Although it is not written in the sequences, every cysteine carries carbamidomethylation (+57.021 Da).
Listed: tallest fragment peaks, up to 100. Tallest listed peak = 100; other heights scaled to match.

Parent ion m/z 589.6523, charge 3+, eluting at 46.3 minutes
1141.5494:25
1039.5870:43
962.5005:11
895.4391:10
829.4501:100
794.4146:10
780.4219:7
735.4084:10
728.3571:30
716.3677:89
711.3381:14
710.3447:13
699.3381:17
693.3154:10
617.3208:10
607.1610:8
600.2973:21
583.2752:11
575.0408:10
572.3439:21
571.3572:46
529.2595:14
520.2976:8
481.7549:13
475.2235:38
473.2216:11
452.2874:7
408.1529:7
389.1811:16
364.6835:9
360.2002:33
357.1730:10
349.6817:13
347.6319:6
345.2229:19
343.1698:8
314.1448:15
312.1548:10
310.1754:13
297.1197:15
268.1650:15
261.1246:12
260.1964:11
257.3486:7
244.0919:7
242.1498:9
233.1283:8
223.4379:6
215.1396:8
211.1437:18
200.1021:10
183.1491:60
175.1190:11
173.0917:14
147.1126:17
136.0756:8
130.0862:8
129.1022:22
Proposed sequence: ATIENAQPILQIDNAR (secure)
PTMs: none
Chemical formula: C75H127N23O26
Theoretical neutral mass: 1765.9323 Da
Precursor error: +1.6 ppm
Share of listed intensity explained: 60%
Cleavages seen: 9 of 15
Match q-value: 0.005
Protein: Keratin, type I cytoskeletal 16 (KRT16, P08779)
Position in protein: 181-196
Taxon: Homo sapiens
Peptide ends: one end was not made by the enzyme
Marked peaks: y7 829.4501; y6 716.3677; internal-PI-CO 183.1491; y9 1039.5870; y4 475.2235; y3 360.2002; b7 728.3571; b6 600.2973; internal-PI 211.1437; y6-NH3 699.3381; internal-NAQ 314.1448; b3-H2O 268.1650; b5 529.2595; b2 173.0917; b7-H2O 710.3447; y6-H2O 2+ 349.6817; y1 175.1190; b6-NH3 583.2752; internal-IEN 357.1730; internal-AQ 200.1021; internal-LQ 242.1498; y3-NH3 343.1698; y9 2+ 520.2976; internal-TI 215.1396; internal-QPIL 452.2874; internal-EN 244.0919

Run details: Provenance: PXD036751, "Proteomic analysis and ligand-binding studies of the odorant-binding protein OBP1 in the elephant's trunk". Biological source: Loxodonta africana. The proteins underwent trypsin digestion. Spectra from Q Exactive Plus, fragmentation method HCD.